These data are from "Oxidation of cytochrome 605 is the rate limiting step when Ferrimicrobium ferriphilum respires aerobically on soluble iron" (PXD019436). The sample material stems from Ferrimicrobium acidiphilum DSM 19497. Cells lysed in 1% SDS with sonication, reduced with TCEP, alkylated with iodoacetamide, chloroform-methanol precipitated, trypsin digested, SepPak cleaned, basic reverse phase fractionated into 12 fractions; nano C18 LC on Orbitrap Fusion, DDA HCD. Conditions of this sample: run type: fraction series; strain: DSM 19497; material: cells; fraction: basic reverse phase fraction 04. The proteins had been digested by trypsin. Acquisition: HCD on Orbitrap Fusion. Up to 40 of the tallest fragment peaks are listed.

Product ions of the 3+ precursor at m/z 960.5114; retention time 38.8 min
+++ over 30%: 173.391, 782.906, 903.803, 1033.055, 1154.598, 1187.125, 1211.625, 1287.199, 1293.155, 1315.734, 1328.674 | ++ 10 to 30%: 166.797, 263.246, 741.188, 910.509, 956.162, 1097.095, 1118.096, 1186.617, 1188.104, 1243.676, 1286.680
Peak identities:
1315.734 → y11
1118.096 → y19^2+
1186.617 → y20^2+ +H
1286.680 → y22^2+ +SL
782.906 → b14^2+
1187.125 → y20^2+ isotope
Best hit: AVHSLHAYFIRPGDPSIPLLYEVER - about even
Precursor neutral mass: 2878.512 Da